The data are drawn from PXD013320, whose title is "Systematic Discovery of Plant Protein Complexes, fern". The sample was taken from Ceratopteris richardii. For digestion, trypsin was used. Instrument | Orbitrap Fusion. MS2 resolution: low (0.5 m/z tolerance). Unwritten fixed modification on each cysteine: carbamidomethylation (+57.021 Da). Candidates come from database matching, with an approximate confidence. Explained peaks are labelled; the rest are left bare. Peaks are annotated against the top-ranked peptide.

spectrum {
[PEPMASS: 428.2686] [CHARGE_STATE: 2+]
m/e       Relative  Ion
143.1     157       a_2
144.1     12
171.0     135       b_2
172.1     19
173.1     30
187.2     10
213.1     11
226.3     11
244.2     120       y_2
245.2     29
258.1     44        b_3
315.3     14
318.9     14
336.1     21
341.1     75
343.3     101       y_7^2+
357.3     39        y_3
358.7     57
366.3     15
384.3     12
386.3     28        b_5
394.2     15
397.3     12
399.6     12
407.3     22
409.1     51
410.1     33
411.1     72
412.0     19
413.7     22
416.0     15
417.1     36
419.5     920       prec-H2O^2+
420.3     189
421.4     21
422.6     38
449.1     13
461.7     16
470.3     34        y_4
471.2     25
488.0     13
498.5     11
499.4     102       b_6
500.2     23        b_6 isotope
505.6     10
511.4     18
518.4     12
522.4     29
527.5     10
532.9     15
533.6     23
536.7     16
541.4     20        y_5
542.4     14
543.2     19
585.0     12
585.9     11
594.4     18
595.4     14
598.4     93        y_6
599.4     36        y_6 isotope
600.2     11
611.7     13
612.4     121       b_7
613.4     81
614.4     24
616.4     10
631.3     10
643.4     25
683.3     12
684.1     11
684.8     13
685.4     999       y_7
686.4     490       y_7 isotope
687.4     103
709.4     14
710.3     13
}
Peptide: GISGALLPK
Confidence: 0.99
Chemical formula: C39H70N10O11 | Monoisotopic mass: 854.5226 Da | From protein: Rhodanese domain-containing protein (KP509_04G103300, A0A8T2V3K7) | Position in protein: 344-352 | Observed mass: 854.523 Da | Residues the ladder does not order: G1-I2, P8-K9